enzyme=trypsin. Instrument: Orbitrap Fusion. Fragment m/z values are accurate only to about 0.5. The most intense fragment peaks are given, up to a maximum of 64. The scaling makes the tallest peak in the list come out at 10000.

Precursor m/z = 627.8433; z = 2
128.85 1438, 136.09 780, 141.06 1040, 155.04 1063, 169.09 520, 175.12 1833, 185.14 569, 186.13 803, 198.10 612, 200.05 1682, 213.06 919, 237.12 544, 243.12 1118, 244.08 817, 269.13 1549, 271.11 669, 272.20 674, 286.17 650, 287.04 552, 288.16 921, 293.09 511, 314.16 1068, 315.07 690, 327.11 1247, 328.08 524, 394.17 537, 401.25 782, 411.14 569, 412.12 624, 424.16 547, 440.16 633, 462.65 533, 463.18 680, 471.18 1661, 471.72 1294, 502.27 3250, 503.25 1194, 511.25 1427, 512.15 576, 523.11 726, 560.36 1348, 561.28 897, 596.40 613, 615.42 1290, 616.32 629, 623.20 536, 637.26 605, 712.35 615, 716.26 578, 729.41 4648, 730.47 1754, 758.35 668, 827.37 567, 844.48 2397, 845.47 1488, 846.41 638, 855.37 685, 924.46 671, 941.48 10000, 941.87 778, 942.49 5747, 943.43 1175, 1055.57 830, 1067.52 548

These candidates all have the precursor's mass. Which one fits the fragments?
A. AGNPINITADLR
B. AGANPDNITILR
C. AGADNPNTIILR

B (AGANPDNITILR).

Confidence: 99%
What each peak is:
y1: 175.12
y2: 288.16
y3: 401.25
y4: 502.27
y5: 615.42
y6: 729.41
y7: 844.48
y8: 941.48
y8++: 471.18
y9: 1055.57
b3: 200.05
b4: 314.16
b5: 411.14
y2-NH3: 271.11
y6-NH3: 712.35
y7-NH3: 827.37
y8-NH3: 924.46
b5-NH3: 394.17
b7-NH3: 623.20
a4: 286.17
y4 13C: 503.25
y5 13C: 616.32
y6 13C: 730.47
y7 13C: 845.47